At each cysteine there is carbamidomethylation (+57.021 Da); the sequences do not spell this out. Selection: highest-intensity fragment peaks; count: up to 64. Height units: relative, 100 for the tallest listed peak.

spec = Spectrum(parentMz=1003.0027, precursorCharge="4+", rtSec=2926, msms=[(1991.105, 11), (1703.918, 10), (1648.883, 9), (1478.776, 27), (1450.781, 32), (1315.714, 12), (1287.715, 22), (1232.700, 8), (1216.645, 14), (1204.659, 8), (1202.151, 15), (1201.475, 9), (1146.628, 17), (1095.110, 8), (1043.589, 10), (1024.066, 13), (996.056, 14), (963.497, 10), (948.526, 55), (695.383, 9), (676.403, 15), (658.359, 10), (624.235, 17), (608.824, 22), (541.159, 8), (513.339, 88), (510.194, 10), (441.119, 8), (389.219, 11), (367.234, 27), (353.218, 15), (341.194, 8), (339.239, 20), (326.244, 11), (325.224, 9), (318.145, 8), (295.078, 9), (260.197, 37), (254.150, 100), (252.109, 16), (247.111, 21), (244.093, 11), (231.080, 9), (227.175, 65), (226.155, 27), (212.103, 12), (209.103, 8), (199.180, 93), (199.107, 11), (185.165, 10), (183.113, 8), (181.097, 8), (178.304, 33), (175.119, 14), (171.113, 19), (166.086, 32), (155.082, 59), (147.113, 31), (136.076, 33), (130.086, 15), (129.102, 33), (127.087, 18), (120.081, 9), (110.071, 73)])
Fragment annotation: 147.113 y1 | 260.197 y2 | 513.339 y5 | 676.403 y6 | 1043.589 y10 | 1991.105 y19 | 996.056 y19 2+ | 1095.110 y21 2+ | 1216.645 y23 2+ | 227.175 b2 | 326.244 b3 | 129.102 y1-H2O | 130.086 y1-NH3 | 199.180 a2 | 254.150 internal PGV | 318.145 internal YPG | 353.218 internal PGVV | 367.234 internal PGVL | 510.194 internal HNEE | 541.159 internal M[Oxidation]YDD | 110.071 immonium H | 136.076 immonium Y
First choice: IIVM[Oxidation]M[Oxidation]YDDLAHNEENPTPGVVINRPDGPNVYPGVLK, 90%
Calculated mass: 4007.9761 Da; Mass error: +1.4 ppm; Explained intensity: 51%; Cleavages seen: 10 of 35; From protein: legumain (O3P69_015146, A0AAW0T2Z2); Protein positions: 69-104

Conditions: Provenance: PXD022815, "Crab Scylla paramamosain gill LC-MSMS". Species of origin: Scylla paramamosain. Digestion protease: trypsin. Setup: Orbitrap Fusion Lumos, HCD.